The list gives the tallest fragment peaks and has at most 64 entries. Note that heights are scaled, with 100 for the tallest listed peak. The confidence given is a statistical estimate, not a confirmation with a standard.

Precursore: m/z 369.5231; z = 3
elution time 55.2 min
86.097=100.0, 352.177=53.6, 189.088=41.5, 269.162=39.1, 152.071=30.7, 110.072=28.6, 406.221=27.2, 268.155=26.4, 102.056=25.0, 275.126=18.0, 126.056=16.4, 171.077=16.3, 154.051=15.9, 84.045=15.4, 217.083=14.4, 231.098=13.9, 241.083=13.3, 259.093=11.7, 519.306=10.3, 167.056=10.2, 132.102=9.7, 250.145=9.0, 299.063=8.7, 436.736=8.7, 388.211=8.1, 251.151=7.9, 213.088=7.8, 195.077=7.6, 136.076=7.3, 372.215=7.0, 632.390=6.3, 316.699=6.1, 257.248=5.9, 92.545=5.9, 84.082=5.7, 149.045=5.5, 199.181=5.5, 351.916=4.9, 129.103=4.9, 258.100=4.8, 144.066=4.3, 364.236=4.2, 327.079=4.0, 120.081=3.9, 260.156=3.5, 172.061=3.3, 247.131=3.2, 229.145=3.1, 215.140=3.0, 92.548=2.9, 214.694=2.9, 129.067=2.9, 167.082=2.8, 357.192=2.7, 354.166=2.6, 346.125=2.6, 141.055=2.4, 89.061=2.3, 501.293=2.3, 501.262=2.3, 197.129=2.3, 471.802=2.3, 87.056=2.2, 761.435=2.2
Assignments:
m/z 132.102: y1 +L
m/z 269.162: y2 +H
m/z 406.221: y3 +H
m/z 519.306: y4 +I
m/z 260.156: y4++
m/z 632.390: y5 +L
m/z 316.699: y5++
m/z 761.435: y6 +E
m/z 217.083: b2 +SE
m/z 346.125: b3 +E
m/z 251.151: y2-H2O
m/z 388.211: y3-H2O
m/z 501.293: y4-H2O
m/z 372.215: y6-H2O++
m/z 436.736: y7-H2O++
m/z 501.262: y8-H2O++
m/z 189.088: a2
m/z 231.098: int. EE-CO
m/z 241.083: int. EE-H2O
m/z 247.131: int. HH-CO
m/z 259.093: int. EE
m/z 275.126: int. HH
m/z 364.236: int. LIH
m/z 84.045: immonium E-H2O
m/z 86.097: immonium L/I
m/z 102.056: immonium E
m/z 110.072: immonium H
Likeliest peptide: SEEELIHHL (prob. 0.99)
PTMs: none; Monoisotopic mass: 1105.5404 Da; Matched intensity: 59%; Cleavages seen: 7 of 8; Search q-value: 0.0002; Organism: Homo sapiens; Observed mass: 1105.547 Da

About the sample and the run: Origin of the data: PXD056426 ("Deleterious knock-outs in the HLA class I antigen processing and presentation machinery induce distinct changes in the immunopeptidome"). Origin (species): Homo sapiens. Experimental condition: strain: HAP1; material: cultured cells; extract: HLA class I immunopeptides (W6/32 immunoprecipitation). No enzymatic digestion preceded the measurement of these peptides. MS/MS on Q Exactive HF, fragmentation by HCD.